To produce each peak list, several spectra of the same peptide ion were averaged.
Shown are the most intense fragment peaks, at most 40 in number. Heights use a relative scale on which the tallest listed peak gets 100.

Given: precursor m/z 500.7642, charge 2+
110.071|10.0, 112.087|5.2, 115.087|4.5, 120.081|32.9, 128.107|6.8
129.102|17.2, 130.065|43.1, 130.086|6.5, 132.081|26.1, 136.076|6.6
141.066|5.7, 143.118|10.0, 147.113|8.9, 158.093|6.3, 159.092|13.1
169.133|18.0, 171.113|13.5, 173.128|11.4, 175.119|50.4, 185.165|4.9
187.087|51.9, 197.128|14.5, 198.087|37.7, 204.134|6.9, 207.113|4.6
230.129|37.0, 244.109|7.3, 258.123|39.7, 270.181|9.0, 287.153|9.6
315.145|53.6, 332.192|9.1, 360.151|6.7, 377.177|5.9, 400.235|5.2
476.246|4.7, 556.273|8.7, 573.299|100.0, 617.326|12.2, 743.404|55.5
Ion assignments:
* 112.09 = immonium R-17
* 143.12 = internal GL-28
* 158.09 = y1-17
* 159.09 = immonium W
* 169.13 = internal PV-28
* 171.11 = internal GL
* 175.12 = y1
* 197.13 = internal PV
* 230.13 = a2
* 244.11 = internal WG
* 258.12 = b2
* 287.15 = y5^2+
* 315.15 = b3
* 360.15 = y3-17
* 377.18 = y3
* 476.25 = y4
* 556.27 = y5-17
* 573.30 = y5
* 743.40 = y7
Likeliest peptide: AWGLPVSDR
Confidence in the match: very high
Explained intensity: 59%
Stretches of unproven order: A1-W2, S7-D8

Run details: Sample from Escherichia coli. Fragment ions were generated by HCD.